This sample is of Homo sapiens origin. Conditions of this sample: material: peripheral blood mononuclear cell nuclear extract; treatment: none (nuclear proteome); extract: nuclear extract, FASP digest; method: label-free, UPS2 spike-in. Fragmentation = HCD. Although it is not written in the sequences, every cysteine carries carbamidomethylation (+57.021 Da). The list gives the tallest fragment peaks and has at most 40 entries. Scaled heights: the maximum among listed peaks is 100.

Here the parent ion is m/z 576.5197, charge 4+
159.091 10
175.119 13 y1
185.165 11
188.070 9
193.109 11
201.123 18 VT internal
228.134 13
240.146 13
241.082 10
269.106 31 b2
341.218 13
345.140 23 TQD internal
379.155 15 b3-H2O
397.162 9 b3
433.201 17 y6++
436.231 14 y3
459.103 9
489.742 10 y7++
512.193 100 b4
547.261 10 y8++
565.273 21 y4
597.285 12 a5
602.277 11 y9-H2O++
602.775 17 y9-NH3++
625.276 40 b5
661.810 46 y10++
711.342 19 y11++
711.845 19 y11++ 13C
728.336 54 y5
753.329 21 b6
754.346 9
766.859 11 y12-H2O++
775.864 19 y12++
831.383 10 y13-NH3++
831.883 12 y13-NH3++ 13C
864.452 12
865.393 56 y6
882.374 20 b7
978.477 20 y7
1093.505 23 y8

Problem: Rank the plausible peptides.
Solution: HMQDLQEVTQDLHYENFR
P(correct): 99%

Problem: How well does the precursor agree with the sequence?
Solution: +2.6 ppm, based on a calculated m/z of 576.5182.

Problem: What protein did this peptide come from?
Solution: Septin-2 (SEPTIN2, Q15019), residues 283 to 300.

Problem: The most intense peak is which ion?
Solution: m/z 512.193 corresponds to b4, i.e. the first 4 residues (HMQD), charge 1+.